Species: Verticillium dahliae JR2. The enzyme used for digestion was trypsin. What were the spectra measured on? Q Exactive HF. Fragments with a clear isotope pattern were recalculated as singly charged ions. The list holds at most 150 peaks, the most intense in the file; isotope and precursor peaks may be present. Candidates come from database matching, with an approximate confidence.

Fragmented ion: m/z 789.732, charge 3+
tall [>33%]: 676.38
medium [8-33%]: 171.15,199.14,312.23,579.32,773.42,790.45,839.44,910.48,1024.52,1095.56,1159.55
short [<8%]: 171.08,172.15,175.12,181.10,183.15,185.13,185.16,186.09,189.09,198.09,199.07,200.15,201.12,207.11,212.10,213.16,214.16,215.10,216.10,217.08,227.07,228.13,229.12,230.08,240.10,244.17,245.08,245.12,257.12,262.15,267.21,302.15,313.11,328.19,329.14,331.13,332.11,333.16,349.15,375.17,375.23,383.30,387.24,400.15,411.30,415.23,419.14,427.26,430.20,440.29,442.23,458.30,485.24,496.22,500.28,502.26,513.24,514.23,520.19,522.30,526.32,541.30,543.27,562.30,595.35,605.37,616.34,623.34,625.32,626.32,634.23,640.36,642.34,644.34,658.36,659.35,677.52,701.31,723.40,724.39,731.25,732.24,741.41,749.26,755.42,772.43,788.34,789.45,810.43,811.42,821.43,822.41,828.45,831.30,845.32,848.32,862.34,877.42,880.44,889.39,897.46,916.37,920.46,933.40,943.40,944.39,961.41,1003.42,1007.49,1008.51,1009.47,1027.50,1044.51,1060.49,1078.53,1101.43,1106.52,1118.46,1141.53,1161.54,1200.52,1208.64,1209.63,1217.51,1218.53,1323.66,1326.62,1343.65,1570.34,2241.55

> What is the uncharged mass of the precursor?
With 1.00728 as the proton mass, (m/z − 1.00728) × 3 = 2366.174 Da.

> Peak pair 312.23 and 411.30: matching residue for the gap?
Taking the difference yields 99.07, in agreement with valine (V), residue mass 99.07.

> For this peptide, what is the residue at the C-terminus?
R, arginine.

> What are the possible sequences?
VVLVDNTSSEDIANAYPGFLSR
Estimated probability: 0.99

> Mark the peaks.
171.08 (internal TS-H2O), 171.15 (a2+), 172.15 (a2+ 13C), 175.12 (y1+), 185.13 (internal IA), 185.16 (internal VL-CO), 186.09 (internal AN), 189.09 (internal TS), 198.09 (internal NT-H2O), 199.07 (internal SE-H2O), 199.14 (b2+), 200.15 (b2+ 13C), 201.12 (internal LS), 213.16 (internal VL), 214.16 (internal VL 13C), 215.10 (internal VD), 216.10 (internal NT), 217.08 (internal SE), 227.07 (internal ED-H2O), 229.12 (internal DI), 230.08 (internal DN), 245.08 (internal ED), 245.12 (y2-NH3+), 257.12 (internal ANA), 262.15 (y2+), 302.15 (internal PGF), 312.23 (b3+), 313.11 (internal DNT-H2O), 328.19 (internal LVD), 329.14 (internal VDN), 331.13 (internal DNT), 332.11 (internal SED), 349.15 (internal NAY), 375.23 (y3+), 383.30 (a4+), 411.30 (b4+), 415.23 (internal PGFL), 419.14 (internal SSED), 427.26 (internal VLVD), 442.23 (internal LVDN), 502.26 (internal PGFLS), 522.30 (y4+), 526.32 (b5+), 562.30 (y5-NH3+), 579.32 (y5+), 623.34 (b6-NH3+), 640.36 (b6+), 658.36 (y6-H2O+), 659.35 (y6-NH3+), 676.38 (y6+), 723.40 (b7-H2O+), 724.39 (b7-NH3+), 741.41 (b7+), 810.43 (b8-H2O+), 811.42 (b8-NH3+), 821.43 (y7-H2O+), 822.41 (y7-NH3+), 828.45 (b8+), 839.44 (y7+), 897.46 (b9-H2O+), 910.48 (y8+), 1007.49 (y9-NH3+), 1024.52 (y9+), 1044.51 (b10+), 1078.53 (y10-NH3+), 1095.56 (y10+), 1141.53 (b11-H2O+), 1159.55 (b11+), 1208.64 (y11+), 1323.66 (y12+)

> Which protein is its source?
Homoserine dehydrogenase (BJF96_g3036, A0A2J8CAD4), residues 91 to 112.